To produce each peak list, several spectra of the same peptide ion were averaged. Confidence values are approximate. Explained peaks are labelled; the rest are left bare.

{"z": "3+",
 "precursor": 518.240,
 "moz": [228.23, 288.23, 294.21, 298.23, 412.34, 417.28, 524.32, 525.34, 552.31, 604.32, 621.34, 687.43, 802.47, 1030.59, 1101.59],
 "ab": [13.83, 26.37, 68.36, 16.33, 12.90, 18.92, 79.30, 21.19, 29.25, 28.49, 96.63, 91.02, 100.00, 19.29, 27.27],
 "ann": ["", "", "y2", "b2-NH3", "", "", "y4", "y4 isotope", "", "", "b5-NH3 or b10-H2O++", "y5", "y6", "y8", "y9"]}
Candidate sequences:
  WQHADLDYETFK (secure, 99%)
Modified residues: none | Molecular formula: C72H97N17O22 | Intensity explained: 80% | Cleavages seen: 6 of 11 | Order not shown by the fragments: W1-H3, D5-L6, E9-T10, F11-K12

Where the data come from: Organism: Zea mays. Spectra were acquired by HCD fragmentation. Fragment masses are of low resolution, good to about 0.5 m/z.